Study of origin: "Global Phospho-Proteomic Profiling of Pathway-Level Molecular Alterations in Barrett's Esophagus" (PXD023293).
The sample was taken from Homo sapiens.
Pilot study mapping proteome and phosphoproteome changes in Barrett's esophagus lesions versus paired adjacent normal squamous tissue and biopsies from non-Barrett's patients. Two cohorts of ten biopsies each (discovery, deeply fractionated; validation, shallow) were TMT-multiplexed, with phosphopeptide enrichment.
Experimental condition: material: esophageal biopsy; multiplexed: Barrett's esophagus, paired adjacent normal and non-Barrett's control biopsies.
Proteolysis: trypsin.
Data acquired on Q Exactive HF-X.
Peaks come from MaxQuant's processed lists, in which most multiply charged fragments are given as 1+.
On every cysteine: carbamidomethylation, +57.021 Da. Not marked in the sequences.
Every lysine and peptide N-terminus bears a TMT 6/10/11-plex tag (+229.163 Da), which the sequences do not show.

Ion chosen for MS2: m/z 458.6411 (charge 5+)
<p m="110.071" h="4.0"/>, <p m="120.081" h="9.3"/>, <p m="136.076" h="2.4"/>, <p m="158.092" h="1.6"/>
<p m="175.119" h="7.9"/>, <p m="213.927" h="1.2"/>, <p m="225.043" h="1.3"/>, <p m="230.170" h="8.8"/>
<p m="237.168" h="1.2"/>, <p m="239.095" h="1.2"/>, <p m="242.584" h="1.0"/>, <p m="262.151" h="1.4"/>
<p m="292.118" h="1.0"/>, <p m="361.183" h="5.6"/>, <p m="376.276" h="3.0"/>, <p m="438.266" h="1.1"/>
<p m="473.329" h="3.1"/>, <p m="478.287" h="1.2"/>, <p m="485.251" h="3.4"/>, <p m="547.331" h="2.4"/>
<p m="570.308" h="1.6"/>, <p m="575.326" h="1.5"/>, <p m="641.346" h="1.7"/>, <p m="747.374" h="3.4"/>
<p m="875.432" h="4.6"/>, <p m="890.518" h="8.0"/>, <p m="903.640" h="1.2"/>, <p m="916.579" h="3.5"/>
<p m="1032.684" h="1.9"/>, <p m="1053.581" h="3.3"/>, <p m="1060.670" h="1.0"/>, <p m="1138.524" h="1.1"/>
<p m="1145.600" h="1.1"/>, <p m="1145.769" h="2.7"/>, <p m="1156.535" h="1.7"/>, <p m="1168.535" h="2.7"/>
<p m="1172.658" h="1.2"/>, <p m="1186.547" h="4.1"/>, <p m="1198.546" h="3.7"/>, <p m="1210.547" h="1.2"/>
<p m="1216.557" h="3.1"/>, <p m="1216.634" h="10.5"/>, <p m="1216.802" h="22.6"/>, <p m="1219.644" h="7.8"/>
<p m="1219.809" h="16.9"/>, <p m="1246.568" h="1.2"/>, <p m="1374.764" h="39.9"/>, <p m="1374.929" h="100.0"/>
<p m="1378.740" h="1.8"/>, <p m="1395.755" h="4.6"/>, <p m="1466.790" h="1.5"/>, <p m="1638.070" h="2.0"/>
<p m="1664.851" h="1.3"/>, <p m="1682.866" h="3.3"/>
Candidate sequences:
1. HAHGDQYKATDFVADR (99%)
Modified residues: only the fixed ones | Monoisotopic mass: 2288.1704 Da | Share of listed intensity explained: 19% | Bond coverage: 9 of 15 | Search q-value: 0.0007 | Protein match: Isocitrate dehydrogenase [NADP], mitochondrial (IDH2, P48735) | Position in protein: 173-188 | Protein's organism: Homo sapiens | Precursor neutral mass: 2288.169 Da | Order not shown by the fragments: H1-A2, G4-D5, Y7-K8, T10-D11, F12-V13, A14-D15
Ion assignments: 175.119 is y1 | 361.183 is y3 | 438.266 is b2 | 575.326 is b3 | 747.374 is b5 | 875.432 is b6 | 1395.755 is b8 | 1466.790 is b9 | 1682.866 is b11 | 158.092 is y1-NH3 | 1664.851 is b11-H2O | 547.331 is a3 | 110.071 is H immonium | 120.081 is F immonium | 136.076 is Y immonium | 230.170 is whole tag